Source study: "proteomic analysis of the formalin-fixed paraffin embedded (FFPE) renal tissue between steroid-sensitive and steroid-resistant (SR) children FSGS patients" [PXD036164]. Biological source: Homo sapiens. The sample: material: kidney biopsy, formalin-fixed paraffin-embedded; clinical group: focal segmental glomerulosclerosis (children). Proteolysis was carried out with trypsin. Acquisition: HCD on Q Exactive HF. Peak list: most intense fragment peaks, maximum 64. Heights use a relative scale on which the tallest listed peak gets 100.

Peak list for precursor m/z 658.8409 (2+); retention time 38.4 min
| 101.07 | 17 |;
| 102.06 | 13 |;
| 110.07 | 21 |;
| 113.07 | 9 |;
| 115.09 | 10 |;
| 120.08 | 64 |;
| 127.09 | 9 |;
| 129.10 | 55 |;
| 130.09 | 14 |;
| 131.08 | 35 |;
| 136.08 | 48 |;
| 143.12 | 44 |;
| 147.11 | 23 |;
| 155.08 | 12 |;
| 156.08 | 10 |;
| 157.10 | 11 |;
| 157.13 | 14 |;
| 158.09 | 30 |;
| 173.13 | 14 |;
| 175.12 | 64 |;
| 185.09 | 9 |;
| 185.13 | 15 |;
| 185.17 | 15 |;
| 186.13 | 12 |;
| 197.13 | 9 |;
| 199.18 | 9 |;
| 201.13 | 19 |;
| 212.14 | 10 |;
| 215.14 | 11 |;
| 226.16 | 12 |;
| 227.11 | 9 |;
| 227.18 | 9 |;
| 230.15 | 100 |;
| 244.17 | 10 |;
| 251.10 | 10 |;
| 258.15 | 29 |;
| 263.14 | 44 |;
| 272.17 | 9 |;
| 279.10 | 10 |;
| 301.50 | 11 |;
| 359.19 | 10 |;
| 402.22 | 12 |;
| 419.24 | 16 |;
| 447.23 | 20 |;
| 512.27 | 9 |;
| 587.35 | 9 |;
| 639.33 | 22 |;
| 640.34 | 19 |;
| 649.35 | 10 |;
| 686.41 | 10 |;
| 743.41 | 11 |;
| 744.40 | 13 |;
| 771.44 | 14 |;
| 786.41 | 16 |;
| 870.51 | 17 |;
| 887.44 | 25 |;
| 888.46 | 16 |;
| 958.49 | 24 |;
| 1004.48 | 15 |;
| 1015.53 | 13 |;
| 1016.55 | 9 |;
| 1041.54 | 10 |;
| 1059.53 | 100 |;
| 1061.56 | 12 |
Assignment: [Carbamidomethyl]-TVTATFGYPFR
ID confidence: 0.45
Precursor neutral mass: 1315.667 Da
Peak assignments: y1 175.12 | y3 419.24 | y5 639.33 | y7 887.44 | y8 958.49 | y9 1059.53 | b2 258.15 | b3 359.19 | y1-NH3 158.09 | y3-NH3 402.22 | a1 131.08 | a2 230.15 | int. VT-CO 173.13 | int. VT 201.13 | immonium F 120.08 | immonium Y 136.08